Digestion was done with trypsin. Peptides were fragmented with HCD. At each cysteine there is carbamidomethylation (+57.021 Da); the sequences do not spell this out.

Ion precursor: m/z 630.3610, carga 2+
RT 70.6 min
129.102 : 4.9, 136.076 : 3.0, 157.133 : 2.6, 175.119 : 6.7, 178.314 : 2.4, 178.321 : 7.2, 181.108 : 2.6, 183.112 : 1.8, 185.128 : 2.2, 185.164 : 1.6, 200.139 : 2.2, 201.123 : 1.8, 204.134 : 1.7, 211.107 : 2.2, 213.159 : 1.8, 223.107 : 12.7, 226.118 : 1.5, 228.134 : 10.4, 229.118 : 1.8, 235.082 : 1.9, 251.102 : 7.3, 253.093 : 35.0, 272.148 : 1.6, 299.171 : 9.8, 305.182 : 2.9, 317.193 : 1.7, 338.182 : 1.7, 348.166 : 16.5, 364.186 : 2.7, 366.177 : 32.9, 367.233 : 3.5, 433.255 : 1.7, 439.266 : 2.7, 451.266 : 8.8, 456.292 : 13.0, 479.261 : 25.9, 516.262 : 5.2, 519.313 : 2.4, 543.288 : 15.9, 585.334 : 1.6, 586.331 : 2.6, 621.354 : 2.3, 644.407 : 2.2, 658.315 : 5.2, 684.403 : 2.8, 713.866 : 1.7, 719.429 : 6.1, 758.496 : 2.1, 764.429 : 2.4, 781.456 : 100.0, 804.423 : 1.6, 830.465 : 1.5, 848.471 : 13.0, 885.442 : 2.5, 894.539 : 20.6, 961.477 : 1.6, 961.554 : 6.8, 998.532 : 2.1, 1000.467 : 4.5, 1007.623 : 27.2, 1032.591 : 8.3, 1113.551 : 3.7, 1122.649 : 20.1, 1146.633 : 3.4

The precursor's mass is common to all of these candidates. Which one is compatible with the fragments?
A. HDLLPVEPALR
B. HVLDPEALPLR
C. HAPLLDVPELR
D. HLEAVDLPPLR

Which one? A, HDLLPVEPALR. Matched fragment ions of the b and y series: 12 for A, 2 for B, 2 for C and 2 for D.

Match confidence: 99%
Annotation: y(7)+ (781.456) | b(2)+ (253.093) | b(3)+ (366.177) | y(9)+ (1007.623) | b(4)+ (479.261) | y(8)+ (894.539) | y(10)+ (1122.649) | b(3)-H2O+ (348.166) | y(4)+ (456.292) | a(4)+ (451.266) | y(1)+ (175.119) | y(6)+ (684.403) | y(4)-NH3+ (439.266) | internal AL-CO (157.133) | y(7)-NH3+ (764.429) | precursor-H2O++ (621.354) | internal AL (185.128) | b(2)-H2O+ (235.082) | internal DL-CO (201.123) | internal DL (229.118) | a(3)+ (338.182) | b(7)+ (804.423) | y(5)+ (585.334)